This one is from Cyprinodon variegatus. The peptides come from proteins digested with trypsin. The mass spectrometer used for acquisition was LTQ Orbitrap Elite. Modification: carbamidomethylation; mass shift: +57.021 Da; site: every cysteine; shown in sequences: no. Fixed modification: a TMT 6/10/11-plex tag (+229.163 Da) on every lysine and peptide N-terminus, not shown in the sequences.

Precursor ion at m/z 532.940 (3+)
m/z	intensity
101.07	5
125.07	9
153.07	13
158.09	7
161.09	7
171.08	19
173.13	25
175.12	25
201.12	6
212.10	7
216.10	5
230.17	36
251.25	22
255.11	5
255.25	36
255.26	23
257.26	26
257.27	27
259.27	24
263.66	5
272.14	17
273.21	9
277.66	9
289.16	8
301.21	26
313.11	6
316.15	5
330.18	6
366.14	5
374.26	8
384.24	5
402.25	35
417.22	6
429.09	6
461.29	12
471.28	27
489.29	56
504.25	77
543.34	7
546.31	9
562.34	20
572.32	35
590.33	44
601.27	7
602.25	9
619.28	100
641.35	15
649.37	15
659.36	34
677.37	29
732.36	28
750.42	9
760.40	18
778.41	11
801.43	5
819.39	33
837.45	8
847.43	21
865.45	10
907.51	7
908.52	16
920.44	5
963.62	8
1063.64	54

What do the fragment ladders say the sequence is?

The precursor has m/z 532.940 and charge 3+, which gives a neutral mass of 1595.798 Da.

y ladder from the C-terminus, baseline water + proton = 19.018:
y1 175.12: +156.10 = R
y2 289.16: +114.04 = N
y3 417.22: +128.06 = Q
y4 504.25: +87.03 = S
y5 619.28: +115.03 = D
y6 732.36: +113.08 = L/I
y7 819.39: +87.03 = S
y8 920.44: +101.05 = T
Last y ion to MH+: 676.37 = a gap of unknown composition

Beginning at a proton (1.007), read the b ions from the N-terminus:
b1 301.21: +300.20 = A with the terminal +229.16
b2 402.25: +101.04 = T
b3 489.29: +87.04 = S
b4 590.33: +101.04 = T
b5 677.37: +87.04 = S
b6 778.41: +101.04 = T
b7 865.45: +87.04 = S

Peptide matched to the spectrum: ATSTSTSIDSQNR, computed mass 1595.795 Da. The mass differences alone cannot distinguish L from I.

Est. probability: 99%
Explained peaks: 175.12 -> y1+ | 289.16 -> y2+ | 417.22 -> y3+ | 504.25 -> y4+ | 619.28 -> y5+ | 732.36 -> y6+ | 819.39 -> y7+ | 920.44 -> y8+ | 301.21 -> b1+ | 402.25 -> b2+ | 489.29 -> b3+ | 590.33 -> b4+ | 677.37 -> b5+ | 778.41 -> b6+ | 865.45 -> b7+ | 158.09 -> y1-NH3+ | 272.14 -> y2-NH3+ | 601.27 -> y5-H2O+ | 602.25 -> y5-NH3+ | 384.24 -> b2-H2O+ | 471.28 -> b3-H2O+ | 572.32 -> b4-H2O+ | 659.36 -> b5-H2O+ | 760.40 -> b6-H2O+ | 847.43 -> b7-H2O+ | 273.21 -> a1+ | 374.26 -> a2+ | 461.29 -> a3+ | 562.34 -> a4+ | 649.37 -> a5+ | 750.42 -> a6+ | 837.45 -> a7+ | 173.13 -> internal SI-CO | 201.12 -> internal SI | 216.10 -> internal SQ | 316.15 -> internal SID | 101.07 -> Imm-Q | 230.17 -> tag ion